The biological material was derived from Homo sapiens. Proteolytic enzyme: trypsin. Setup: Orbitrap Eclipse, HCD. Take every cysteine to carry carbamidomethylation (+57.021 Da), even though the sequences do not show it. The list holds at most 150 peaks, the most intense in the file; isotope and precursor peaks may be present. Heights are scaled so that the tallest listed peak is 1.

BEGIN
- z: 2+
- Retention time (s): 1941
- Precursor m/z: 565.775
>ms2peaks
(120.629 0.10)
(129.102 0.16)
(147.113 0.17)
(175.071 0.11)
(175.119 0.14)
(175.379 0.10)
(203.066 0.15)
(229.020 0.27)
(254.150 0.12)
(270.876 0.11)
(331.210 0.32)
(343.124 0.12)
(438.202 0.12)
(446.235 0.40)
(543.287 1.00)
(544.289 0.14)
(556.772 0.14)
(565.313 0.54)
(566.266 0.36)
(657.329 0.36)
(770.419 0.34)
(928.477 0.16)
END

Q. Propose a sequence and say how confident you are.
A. SDGTLNPN(deam)GVR (high, 98%)

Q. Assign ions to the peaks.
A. y1 +R at 175.119 | y3 +GV at 331.210 | y4 +N(deam) at 446.235 | y5 +P at 543.287 | y6 +N at 657.329 | y7 +L at 770.419 | y9 +GT at 928.477 | b2 +SD at 203.066 | b4-H2O at 343.124 | a2 at 175.071 | precursor-H2O++ at 556.772 | y5 iso1 at 544.289

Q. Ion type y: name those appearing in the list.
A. y1, y3, y4, y5, y6, y7 and y9.

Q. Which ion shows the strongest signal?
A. m/z 543.287 is identified as y5, representing the last 5 residues (PNGVR), charge 1+.